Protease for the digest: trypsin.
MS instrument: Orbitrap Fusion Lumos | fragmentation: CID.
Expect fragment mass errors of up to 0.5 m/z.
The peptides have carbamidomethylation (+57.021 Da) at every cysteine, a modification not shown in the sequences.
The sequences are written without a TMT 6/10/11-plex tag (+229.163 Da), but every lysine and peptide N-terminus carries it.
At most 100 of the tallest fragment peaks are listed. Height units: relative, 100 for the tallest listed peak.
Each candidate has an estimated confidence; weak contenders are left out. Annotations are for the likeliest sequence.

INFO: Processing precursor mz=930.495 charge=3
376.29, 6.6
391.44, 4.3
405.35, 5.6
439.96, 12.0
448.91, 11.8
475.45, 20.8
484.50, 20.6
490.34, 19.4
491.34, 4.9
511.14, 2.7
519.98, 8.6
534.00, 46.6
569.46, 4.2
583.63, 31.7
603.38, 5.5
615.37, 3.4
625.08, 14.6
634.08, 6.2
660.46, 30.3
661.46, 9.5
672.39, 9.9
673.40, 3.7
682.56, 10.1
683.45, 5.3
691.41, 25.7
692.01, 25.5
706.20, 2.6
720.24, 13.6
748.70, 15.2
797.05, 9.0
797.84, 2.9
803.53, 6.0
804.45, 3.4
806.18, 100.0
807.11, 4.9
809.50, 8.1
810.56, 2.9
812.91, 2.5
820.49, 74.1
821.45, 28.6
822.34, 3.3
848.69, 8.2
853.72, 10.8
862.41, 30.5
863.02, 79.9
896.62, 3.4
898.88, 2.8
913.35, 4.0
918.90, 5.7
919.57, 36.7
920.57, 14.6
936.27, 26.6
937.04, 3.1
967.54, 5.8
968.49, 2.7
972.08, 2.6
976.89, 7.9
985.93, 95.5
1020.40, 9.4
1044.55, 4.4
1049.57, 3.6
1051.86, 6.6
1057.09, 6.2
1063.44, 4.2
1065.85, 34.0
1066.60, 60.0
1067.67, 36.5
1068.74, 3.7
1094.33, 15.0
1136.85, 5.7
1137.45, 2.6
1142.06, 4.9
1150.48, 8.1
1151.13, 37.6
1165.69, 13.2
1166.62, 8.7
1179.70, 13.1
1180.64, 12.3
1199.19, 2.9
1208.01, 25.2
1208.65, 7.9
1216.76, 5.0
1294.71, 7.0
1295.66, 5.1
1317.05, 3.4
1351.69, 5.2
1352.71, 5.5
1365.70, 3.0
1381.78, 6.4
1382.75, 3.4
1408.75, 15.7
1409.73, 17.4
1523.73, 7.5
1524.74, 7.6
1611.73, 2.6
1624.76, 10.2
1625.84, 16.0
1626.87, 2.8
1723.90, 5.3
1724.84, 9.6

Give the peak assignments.
ion	m/z
y1	376.29
b7^2	405.35
b8^2	448.91
b9^2	484.50
y2	490.34
y2 13C	491.34
b10^2 or y7^2	534.00
b11^2	583.63
y3	603.38
b5	615.37
b12-H2O^2	625.08
b12^2	634.08
y4	660.46
y4 13C	661.46
b6	672.39
b6 13C	673.40
b13-H2O^2	682.56
b13^2	691.41
b15^2	748.70
b16-H2O^2	797.05
y5-NH3	803.53
y5-NH3 13C	804.45
b16^2	806.18
b7	809.50
b7 13C	810.56
y13^2	812.91
y5	820.49
y5 13C	821.45
b17-H2O^2 or y14-H2O^2	853.72
y14^2 or b17^2	862.41
b8	896.62
y6	919.57
y6 13C	920.57
b18^2	936.27
b9	967.54
b9 13C	968.49
b19^2	985.93
b20^2	1065.85
y7 or b10	1066.60
b21^2	1094.33
b22^2	1150.48
b11	1165.69
b11 13C	1166.62
y8	1179.70
y8 13C	1180.64
b23^2	1208.01
y9	1294.71
y9 13C	1295.66
y10	1351.69
b13	1381.78
b13 13C	1382.75
y11	1408.75
y11 13C	1409.73
y12	1523.73
y12 13C	1524.74
y13	1624.76

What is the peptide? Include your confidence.
#1 ITGGGGHSAVVTDGGDLFVCGLNK (99%)

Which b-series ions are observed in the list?
b5, b6, b7, b8, b9, b11, b12, b13, b15, b16, b18, b19, b20, b21, b22 and b23.

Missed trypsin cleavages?
Zero missed sites.

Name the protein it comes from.
Secretion-regulating guanine nucleotide exchange factor (SERGEF, Q9UGK8), residues 54 to 77.